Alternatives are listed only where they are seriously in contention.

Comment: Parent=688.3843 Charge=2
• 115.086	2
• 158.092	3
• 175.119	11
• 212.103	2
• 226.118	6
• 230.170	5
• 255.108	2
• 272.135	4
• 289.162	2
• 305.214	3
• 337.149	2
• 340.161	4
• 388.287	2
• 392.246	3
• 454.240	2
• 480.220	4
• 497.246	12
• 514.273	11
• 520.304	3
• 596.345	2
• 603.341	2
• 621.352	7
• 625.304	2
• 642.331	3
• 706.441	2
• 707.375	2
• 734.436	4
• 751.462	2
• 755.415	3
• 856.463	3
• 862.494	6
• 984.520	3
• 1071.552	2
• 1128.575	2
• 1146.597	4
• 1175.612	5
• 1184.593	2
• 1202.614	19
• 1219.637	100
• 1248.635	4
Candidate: (tmtpro)-SQTLQPQNR [99%]
Mods: a TMTpro tag on the N-terminus
Molecular formula: C51[13C]7H99N17[15N]2O19
Theoretical neutral mass: 1374.7540 Da
Matched intensity: 35%
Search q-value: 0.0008
Neutral mass: 1374.754 Da
Peptide ends: one end was not made by the enzyme
Stretches of unproven order: P6-Q7
Fragment ions:
• 115.086	2 none
• 158.092	3 y1-NH3
• 175.119	11 y1
• 212.103	2 none
• 226.118	6 none
• 230.170	5 none
• 255.108	2 none
• 272.135	4 y2-NH3
• 289.162	2 y2
• 305.214	3 tag ion
• 337.149	2 none
• 340.161	4 int. PQN
• 388.287	2 none
• 392.246	3 b1
• 454.240	2 none
• 480.220	4 none
• 497.246	12 y4-NH3
• 514.273	11 y4
• 520.304	3 b2
• 596.345	2 none
• 603.341	2 b3-H2O
• 621.352	7 b3
• 625.304	2 y5-NH3
• 642.331	3 y5
• 706.441	2 a4
• 707.375	2 none
• 734.436	4 b4
• 751.462	2 none
• 755.415	3 y6
• 856.463	3 y7
• 862.494	6 b5
• 984.520	3 y8
• 1071.552	2 none
• 1128.575	2 none
• 1146.597	4 none
• 1175.612	5 none
• 1184.593	2 none
• 1202.614	19 none
• 1219.637	100 none
• 1248.635	4 none

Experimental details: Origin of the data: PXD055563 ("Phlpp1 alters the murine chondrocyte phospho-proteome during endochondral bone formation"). Sample from Mus musculus. Conditions of this sample: material: chondrocytes; extract: total protein (unenriched); fraction: 10. The enzyme used for digestion was trypsin. Instrument | Orbitrap Fusion Lumos.